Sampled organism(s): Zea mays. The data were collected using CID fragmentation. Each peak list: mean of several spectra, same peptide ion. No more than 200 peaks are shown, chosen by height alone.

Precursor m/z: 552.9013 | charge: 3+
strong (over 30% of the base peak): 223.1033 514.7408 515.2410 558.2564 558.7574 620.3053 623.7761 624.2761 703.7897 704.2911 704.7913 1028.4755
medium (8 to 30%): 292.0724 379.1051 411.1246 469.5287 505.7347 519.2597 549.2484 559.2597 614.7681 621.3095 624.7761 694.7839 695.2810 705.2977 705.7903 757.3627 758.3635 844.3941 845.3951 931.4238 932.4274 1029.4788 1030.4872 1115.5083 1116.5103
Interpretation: SYC[Carbamidomethyl]MSPSSHTGWTR - 99%
Elemental formula: C69H101N21O23S2
Intensity explained: 99%
Peak identities:
| m/z | ion |
|---|---|
| 703.79 | y12++ |
| 558.26 | y10++ |
| 514.74 | y9++ |
| 704.29 | y12++ isotope |
| 623.78 | y11++ |
| 1028.48 | y9 |
| 558.76 | y10++ isotope |
| 704.79 | y12++ 2nd isotope |
| 620.31 | y5 |
| 515.24 | y9++ isotope |
| 223.10 | a2 |
| 624.28 | y11++ isotope |
| 1029.48 | y9 isotope |
| 695.28 | y12-NH3++ |
| 379.11 | int C[Carbamidomethyl]MS |
| 757.36 | y6 |
| 931.42 | y8 |
| 1115.51 | y10 |
| 519.26 | y4 |
| 844.39 | y7 |
| 694.78 | y12-H2O++ |
| 411.12 | b3 |
| 621.31 | y5 isotope |
| 705.30 | y12++ 3rd isotope |
| 559.26 | y10++ 2nd isotope |
| 1116.51 | y10 isotope |
| 549.25 | y10-H2O++ |
| 624.78 | y11++ 2nd isotope |
| 505.73 | y9-H2O++ |
| 614.77 | y11-H2O++ |
| 469.53 | y12+++ |
| 932.43 | y8 isotope |
| 758.36 | y6 isotope |
| 292.07 | int C[Carbamidomethyl]M |
| 845.40 | y7 isotope |
| 1030.49 | y9 2nd isotope |